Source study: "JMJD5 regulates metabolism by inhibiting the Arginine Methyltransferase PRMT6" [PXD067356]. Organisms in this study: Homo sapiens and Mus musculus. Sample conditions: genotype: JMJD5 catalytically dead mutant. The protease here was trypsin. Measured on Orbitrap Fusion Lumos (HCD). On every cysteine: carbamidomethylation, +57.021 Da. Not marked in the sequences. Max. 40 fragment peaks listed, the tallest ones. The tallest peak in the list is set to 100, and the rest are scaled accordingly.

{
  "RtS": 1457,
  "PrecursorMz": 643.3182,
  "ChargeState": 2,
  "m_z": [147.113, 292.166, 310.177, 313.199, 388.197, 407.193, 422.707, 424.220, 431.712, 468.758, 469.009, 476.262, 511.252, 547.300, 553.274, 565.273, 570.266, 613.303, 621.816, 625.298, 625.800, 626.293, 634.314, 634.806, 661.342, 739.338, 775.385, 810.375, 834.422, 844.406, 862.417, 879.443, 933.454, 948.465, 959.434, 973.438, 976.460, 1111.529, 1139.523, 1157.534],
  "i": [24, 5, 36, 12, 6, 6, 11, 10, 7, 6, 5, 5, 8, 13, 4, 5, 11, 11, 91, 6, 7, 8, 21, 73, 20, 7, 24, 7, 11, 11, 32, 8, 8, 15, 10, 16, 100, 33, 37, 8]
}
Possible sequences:
* (carb)-LRYANNSNYK, probability 0.90
Modified residues: carbamylation on the N-terminus | Precursor mass error: +0.6 ppm | Bonds covered: 9 of 9 | Precursor neutral mass: 1284.622 Da | Order taken from the database: none
Matched peaks:
147.11	y1
292.17	y2-H2O
310.18	y2
313.20	b2
388.20	b6²⁺
407.19	y3-NH3
422.71	b7-H2O²⁺
424.22	y3
431.71	b7²⁺
476.26	b3
511.25	y4
547.30	b4
565.27	y9²⁺
570.27	b9²⁺
625.30	y5
634.31	p-H2O²⁺
634.81	p-NH3²⁺
661.34	b5
739.34	y6
775.39	b6
810.38	y7
834.42	a7
844.41	b7-H2O
862.42	b7
948.47	a8
959.43	b8-NH3
973.44	y8
976.46	b8
1111.53	y9-H2O
1139.52	b9